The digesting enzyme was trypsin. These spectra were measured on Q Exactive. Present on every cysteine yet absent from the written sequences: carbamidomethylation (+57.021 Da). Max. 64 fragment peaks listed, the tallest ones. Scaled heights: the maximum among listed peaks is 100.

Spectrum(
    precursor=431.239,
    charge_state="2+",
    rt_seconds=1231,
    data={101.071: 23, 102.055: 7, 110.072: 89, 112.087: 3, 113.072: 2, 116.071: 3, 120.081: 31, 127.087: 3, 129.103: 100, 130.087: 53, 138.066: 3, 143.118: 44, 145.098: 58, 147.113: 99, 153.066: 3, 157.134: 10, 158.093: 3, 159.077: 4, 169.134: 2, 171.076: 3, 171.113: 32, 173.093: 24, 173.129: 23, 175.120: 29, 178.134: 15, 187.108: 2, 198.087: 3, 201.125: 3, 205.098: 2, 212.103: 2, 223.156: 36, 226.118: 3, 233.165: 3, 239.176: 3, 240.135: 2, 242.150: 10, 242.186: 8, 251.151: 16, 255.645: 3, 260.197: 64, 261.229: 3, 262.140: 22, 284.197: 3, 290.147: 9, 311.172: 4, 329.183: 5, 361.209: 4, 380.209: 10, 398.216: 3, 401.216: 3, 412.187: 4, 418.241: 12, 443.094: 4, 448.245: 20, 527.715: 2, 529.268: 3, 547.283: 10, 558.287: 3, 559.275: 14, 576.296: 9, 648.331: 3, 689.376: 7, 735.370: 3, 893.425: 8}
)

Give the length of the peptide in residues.
It has 8 residues.

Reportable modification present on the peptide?
No modifications to list.

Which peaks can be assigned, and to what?
147.113 y1 +K, 262.140 y2 +D, 361.209 y3 +V, 448.245 y4 +S, 576.296 y5 +Q, 689.376 y6 +I, 173.093 b2 +TA, 129.103 y1-H2O, 130.087 y1-NH3, 558.287 y5-H2O, 559.275 y5-NH3, 145.098 a2, 311.172 int(IQS-H2O), 329.183 int(IQS), 101.071 immonium Q

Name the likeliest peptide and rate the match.
TAIQSVDK
How sure: 99%
Probably co-isolated: HIFGTSTEKDR, 3+, precursor 430.89. Ions: 175.120 y1, 251.151 b2, 290.147 y2, 418.241 y3, 547.283 y4, 648.331 y5, 735.370 y6